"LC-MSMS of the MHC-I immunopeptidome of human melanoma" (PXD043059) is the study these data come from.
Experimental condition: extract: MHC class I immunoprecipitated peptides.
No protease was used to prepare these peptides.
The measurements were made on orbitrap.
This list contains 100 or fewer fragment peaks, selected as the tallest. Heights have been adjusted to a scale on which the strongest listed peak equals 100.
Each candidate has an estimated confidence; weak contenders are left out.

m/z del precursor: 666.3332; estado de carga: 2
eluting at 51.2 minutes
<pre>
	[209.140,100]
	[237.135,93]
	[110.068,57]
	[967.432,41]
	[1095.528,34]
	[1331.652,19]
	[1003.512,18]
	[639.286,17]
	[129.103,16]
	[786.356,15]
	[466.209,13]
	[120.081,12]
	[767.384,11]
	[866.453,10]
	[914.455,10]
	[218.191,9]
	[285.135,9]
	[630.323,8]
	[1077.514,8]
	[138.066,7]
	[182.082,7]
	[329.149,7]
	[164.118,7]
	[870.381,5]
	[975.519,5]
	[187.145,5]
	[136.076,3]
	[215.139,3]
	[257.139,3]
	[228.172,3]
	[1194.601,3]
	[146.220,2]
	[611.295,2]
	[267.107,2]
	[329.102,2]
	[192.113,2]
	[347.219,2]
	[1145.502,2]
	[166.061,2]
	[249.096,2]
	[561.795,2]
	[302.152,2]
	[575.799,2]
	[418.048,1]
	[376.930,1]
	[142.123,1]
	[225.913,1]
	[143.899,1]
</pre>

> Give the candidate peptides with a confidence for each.
HVKPGFAEHFY
Chance of being right: 99%

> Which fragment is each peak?
209.140 [a2], 237.135 [b2], 967.432 [y8], 1095.528 [y9], 1331.652 [prec], 1003.512 [b9], 639.286 [PGFAEH internal], 466.209 [y3], 120.081 [immonium F], 866.453 [b8], 285.135 [HF internal], 1077.514 [y9-18], 182.082 [y1], 329.149 [y2], 870.381 [y7], 975.519 [a9], 136.076 [immonium Y], 257.139 [HF-28 internal], 228.172 [VK internal], 1194.601 [y10], 267.107 [EH internal], 347.219 [b3-18], 302.152 [PGF internal], 575.799 [b10^2+]

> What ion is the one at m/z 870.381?
At m/z 870.381: y7, corresponding to the last 7 residues (GFAEHFY), charge 1+.